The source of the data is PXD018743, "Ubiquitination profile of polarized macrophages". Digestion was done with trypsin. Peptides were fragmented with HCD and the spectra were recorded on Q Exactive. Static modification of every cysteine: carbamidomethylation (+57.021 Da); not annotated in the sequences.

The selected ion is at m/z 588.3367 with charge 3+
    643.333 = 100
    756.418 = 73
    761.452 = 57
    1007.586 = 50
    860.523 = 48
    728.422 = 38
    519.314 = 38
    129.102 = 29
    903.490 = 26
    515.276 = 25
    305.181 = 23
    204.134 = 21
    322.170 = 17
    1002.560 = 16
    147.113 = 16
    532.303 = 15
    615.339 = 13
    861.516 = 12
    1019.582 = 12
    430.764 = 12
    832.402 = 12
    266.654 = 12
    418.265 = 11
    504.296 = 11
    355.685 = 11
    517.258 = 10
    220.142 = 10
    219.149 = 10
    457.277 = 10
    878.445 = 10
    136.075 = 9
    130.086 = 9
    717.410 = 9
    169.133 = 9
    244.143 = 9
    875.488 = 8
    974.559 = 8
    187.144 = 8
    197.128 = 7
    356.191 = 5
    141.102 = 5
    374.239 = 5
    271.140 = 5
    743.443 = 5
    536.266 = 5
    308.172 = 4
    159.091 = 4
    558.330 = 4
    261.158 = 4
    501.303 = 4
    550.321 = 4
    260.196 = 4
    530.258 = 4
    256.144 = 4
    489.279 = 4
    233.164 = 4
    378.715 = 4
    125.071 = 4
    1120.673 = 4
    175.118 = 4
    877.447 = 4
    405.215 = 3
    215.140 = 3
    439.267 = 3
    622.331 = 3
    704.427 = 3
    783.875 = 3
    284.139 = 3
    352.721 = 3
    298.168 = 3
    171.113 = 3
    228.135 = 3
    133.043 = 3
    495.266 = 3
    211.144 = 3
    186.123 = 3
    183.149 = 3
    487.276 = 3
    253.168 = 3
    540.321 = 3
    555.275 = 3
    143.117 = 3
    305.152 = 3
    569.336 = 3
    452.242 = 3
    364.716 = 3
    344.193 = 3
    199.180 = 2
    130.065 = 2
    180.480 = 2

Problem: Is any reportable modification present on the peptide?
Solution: Yes, report a diglycine remnant of ubiquitin on K10.

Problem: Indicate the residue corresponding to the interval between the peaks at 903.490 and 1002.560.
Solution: Here the gap is 99.070, a match for valine (V) with its residue mass of 99.068.

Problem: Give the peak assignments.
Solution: [(643.333, "b6"), (756.418, "b7"), (761.452, "y6"), (1007.586, "y8"), (860.523, "y7"), (728.422, "a7"), (519.314, "y5"), (129.102, "y1-H2O"), (903.490, "b8"), (515.276, "b5"), (305.181, "y3"), (204.134, "y2"), (322.170, "b6++"), (1002.560, "b9"), (147.113, "y1"), (615.339, "a6"), (430.764, "y7++"), (418.265, "y4"), (504.296, "y8++"), (457.277, "internal K(gg)TL"), (130.086, "y1-NH3"), (875.488, "a8"), (974.559, "a9"), (187.144, "internal TL-CO"), (197.128, "internal TL-H2O"), (743.443, "y6-H2O"), (261.158, "internal IF"), (501.303, "y5-H2O"), (489.279, "internal FVK(gg)"), (233.164, "internal IF-CO"), (378.715, "b7++"), (1120.673, "y9"), (215.140, "internal TL"), (439.267, "internal K(gg)TL-H2O"), (186.123, "y2-H2O"), (253.168, "b2-NH3"), (452.242, "b8++"), (344.193, "internal K(gg)T")]

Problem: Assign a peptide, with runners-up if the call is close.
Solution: {"LRGGMQIFVK(gg)TLTGK": "very high"}

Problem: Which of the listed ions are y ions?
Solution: y1, y2, y3, y4, y5, y6, y7, y8 and y9.